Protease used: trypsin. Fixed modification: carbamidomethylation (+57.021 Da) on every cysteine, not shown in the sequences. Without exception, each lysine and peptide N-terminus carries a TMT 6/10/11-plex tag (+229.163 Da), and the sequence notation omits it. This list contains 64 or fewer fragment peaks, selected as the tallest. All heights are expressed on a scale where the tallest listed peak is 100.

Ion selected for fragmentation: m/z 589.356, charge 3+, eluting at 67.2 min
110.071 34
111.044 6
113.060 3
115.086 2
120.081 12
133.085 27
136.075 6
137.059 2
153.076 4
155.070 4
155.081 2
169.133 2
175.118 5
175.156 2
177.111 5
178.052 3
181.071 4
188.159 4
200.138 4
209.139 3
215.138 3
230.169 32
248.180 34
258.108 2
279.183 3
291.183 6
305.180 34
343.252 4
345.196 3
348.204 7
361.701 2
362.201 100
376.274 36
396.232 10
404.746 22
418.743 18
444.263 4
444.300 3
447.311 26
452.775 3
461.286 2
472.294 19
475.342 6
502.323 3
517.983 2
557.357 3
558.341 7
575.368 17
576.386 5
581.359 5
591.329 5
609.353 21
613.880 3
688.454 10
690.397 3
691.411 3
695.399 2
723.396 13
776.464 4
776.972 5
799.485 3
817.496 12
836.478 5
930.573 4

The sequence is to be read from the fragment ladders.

The neutral mass is 1765.046 Da for the 3+ precursor at m/z 589.356.

Series: y; read from: C-terminus; start: water plus a proton (19.018):
y1 376.274: +357.256 = K(+229.16)
y2 447.311: +71.037 = A
y3 575.368: +128.057 = Q
y4 688.454: +113.086 = L/I
y5 817.496: +129.042 = E
y6 930.573: +113.077 = L/I
From the final y ion to the full peptide (MH+): 835.48 = a stretch of undetermined residues

Starting from a proton (1.007), the b series reads from the N-terminus:
b1 343.252: +342.245 = L/I with the terminal +229.16
b2 472.294: +129.042 = E
b3 609.353: +137.059 = H
b4 723.396: +114.043 = N
b5 836.478: +113.082 = L/I

The assignment is LEHNIIELQAK, and calculation gives its mass as 1765.050 Da. The steps do not tell L from I, so the letters chosen there are not shown by the ladders.

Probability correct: 0.99
Peak assignments: 110.071 is immonium H | 230.169 is tag ion | 305.180 is b3(2+) | 343.252 is b1 | 362.201 is b4(2+) | 376.274 is y1 | 418.743 is b5(2+) | 444.300 is a2 | 447.311 is y2 | 472.294 is b2 | 557.357 is y3-18 | 558.341 is y3-17 | 575.368 is y3 | 581.359 is a3 | 609.353 is b3 | 688.454 is y4 | 695.399 is a4 | 723.396 is b4 | 799.485 is y5-18 | 817.496 is y5 | 836.478 is b5 | 930.573 is y6